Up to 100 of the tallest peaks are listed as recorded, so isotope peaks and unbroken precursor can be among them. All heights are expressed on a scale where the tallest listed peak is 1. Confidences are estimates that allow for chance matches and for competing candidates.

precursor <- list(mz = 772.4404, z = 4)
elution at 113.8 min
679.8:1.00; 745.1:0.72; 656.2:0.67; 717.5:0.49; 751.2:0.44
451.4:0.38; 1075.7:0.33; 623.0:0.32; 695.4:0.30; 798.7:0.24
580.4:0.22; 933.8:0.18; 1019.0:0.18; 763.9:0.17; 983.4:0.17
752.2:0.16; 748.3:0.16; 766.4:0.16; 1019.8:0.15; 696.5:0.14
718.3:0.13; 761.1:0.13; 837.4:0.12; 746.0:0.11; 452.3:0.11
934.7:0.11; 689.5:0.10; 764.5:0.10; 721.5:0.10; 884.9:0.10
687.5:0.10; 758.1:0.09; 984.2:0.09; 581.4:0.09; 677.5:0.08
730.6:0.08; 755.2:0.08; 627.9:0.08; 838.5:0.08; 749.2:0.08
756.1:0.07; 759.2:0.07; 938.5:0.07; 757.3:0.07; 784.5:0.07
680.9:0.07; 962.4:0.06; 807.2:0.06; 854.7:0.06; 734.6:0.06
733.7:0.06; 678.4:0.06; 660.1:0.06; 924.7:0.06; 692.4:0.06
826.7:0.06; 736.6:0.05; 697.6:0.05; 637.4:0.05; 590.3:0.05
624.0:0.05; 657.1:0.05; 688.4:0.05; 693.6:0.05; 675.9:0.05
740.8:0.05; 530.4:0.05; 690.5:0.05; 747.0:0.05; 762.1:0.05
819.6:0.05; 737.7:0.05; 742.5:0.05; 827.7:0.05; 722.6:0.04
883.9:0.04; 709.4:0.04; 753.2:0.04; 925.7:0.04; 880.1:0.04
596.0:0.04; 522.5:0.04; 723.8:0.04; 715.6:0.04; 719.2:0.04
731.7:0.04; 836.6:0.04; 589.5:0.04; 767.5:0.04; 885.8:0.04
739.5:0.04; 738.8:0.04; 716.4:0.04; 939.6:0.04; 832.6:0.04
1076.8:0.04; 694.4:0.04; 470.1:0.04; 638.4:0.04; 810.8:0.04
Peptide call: [TMTpro]-GK[TMTpro]PVAAGEFWDVVAITAADEK[TMTpro]
Chance of being right: 99%
Mods: a TMTpro tag on the N-terminus, a TMTpro tag on K2 and a TMTpro tag on K21
Formula: C123[13C]21H227N27[15N]6O40
Monoisotopic mass: 3085.7270 Da
Explained intensity: 19%
Backbone bonds with an ion: 9 of 20
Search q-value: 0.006
Protein's organism: Rattus norvegicus
Precursor neutral mass: 3085.732 Da
Order taken from the database: G1-E8, F9-V12, A14-I15
Fragment annotation:
451.4 → y1+
452.3 → y1+ isotope
580.4 → y2+
581.4 → y2+ isotope
695.4 → y3+
696.5 → y3+ isotope
766.4 → y4+
767.5 → y4+ isotope
837.4 → y5+
838.5 → y5+ isotope
884.9 → y13++
933.8 → b12++
938.5 → y6+
939.6 → y6+ isotope
983.4 → b13++

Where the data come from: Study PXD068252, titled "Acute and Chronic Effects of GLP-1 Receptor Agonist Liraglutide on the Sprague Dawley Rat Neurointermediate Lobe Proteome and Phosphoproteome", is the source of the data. The sample was taken from Rattus norvegicus. Experimental condition: material: neurointermediate lobe of pituitary; strain: Sprague Dawley; fraction: 10. Protease used: trypsin. The instrument was Orbitrap Fusion Lumos, and the fragmentation method was CID. Fragment m/z values are accurate only to about 0.5.